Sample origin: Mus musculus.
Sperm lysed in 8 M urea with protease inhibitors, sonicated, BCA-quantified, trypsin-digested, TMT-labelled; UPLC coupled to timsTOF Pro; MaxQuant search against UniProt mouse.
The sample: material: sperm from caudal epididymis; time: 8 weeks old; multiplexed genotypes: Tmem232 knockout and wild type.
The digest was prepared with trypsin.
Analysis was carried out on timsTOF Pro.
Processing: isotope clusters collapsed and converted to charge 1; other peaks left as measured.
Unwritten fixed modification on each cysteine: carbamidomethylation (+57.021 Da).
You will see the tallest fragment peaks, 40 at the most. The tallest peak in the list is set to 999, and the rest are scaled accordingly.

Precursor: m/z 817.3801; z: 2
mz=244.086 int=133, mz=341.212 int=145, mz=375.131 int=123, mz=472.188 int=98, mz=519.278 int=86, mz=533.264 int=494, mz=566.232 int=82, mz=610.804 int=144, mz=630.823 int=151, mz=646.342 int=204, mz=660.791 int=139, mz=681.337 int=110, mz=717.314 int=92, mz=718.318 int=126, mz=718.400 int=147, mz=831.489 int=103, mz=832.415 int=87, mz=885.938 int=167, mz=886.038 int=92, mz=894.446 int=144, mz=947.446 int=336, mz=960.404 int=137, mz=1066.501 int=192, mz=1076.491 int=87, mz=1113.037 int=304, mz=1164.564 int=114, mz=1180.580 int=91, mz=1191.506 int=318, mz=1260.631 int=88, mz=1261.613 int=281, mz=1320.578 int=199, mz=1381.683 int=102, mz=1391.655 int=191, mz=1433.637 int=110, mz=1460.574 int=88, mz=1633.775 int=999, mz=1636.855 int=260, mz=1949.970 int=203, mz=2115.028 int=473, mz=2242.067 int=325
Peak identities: [(533.26, "y5"), (646.34, "y6"), (832.42, "y8"), (947.45, "y9"), (1076.49, "y10"), (1191.51, "y11"), (1320.58, "y12"), (660.79, "y12^2"), (1433.64, "y13"), (717.31, "y13^2")]
Peptide candidates: {"VTLEDEN[Deamidated]DALATADR": "99%"}
Mods: deamidation on N7 | Formula: C66H108N18O30 | Calculated monoisotopic mass: 1632.7479 Da | Error: -1.4 ppm | Intensity explained: 27% | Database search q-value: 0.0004 | Order not fixed by the main ion series: V1-T2, D8-A9, A11-R15